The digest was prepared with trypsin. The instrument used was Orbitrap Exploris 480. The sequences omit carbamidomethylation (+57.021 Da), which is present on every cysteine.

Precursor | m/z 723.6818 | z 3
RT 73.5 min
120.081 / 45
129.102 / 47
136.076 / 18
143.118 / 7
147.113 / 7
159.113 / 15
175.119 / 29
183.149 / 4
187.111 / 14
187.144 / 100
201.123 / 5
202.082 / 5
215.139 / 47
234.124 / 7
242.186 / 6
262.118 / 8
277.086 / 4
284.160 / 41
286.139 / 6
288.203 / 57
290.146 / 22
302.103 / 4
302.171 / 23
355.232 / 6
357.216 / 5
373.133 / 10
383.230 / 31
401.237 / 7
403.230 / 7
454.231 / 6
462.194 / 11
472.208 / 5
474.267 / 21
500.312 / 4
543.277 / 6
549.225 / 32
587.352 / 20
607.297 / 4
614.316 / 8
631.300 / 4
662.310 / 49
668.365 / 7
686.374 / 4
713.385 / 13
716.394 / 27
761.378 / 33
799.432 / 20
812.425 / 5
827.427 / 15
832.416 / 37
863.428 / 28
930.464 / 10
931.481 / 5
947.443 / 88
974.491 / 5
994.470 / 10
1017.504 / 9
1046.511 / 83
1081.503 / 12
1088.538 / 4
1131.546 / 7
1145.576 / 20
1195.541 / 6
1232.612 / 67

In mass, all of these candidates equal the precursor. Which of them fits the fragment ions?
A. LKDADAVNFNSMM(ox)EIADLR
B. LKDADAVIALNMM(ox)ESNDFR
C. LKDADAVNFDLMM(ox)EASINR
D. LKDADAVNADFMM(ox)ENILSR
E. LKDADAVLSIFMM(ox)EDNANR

Candidate A, LKDADAVNFNSMM(ox)EIADLR.

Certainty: 0.98
Peaks accounted for: 120.081: Imm-F, 175.119: y1, 242.186: b2, 286.139: int(DAV), 288.203: y2, 357.216: b3, 373.133: int(DADA), 403.230: y3, 474.267: y4, 543.277: b5, 587.352: y5, 614.316: b6, 713.385: b7, 716.394: y6, 799.432: a8, 827.427: b8, 863.428: y7, 974.491: b9, 994.470: y8, 1017.504: y9-64, 1081.503: y9, 1088.538: b10, 1131.546: y10-64, 1195.541: y10
Likely interfering peptide: TLSVVDAVISGDDR (2+), giving 215.139: b2, 290.146: y2, 302.171: b3, 401.237: b4, 462.194: y4, 549.225: y5, 662.310: y6, 686.374: b7, 761.378: y7, 832.416: y8, 947.443: y9, 1046.511: y10, 1145.576: y11, 1232.612: y12